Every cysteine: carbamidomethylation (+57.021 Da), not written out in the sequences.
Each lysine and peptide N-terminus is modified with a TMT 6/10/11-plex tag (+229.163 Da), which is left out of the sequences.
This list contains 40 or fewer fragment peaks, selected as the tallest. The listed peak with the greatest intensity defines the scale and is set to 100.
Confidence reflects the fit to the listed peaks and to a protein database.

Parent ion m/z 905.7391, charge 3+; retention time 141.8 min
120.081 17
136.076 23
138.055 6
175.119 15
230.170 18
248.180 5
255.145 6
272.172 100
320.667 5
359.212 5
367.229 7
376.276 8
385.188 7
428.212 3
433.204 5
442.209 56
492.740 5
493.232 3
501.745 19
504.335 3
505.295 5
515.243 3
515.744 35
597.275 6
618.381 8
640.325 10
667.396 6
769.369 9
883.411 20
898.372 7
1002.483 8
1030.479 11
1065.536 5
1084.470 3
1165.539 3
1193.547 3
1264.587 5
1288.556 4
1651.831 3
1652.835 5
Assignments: 175.119 = y1, 272.172 = y2, 898.372 = y7, 1084.470 = y9, 1288.556 = y11, 367.229 = b1, 640.325 = b4, 320.667 = b4^2, 769.369 = b5, 385.188 = b5^2, 883.411 = b6, 442.209 = b6^2, 1030.479 = b7, 515.744 = b7^2, 1193.547 = b8, 597.275 = b8^2, 1264.587 = b9, 255.145 = y2-17, 433.204 = b6-18^2, 1002.483 = a7, 120.081 = Imm-F, 136.076 = Imm-Y, 230.170 = tag ion
Best hit: HSGEENFYAYGFSVTYSCDPR 0.99
Mods: only the fixed ones | Calculated monoisotopic mass: 2714.1910 Da | Precursor mass error: +1.6 ppm | Share of listed intensity explained: 80% | Backbone bonds with an ion: 12 of 20 | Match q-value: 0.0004 | Protein's organism: Homo sapiens | Measured neutral mass: 2714.195 Da | Stretches of unproven order: S2-E4, G11-F12, S13-V14, T15-D19

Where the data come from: Sample species: Homo sapiens. Recorded for this sample: material: lung tissue; clinical group: never-smoker lung adenocarcinoma without EGFR or ALK alteration; extract: tryptic peptides, high-pH reversed-phase fraction, global proteome; fraction: 6. Proteolysis: trypsin. For these measurements the instrument was Q Exactive and fragmentation was done by HCD.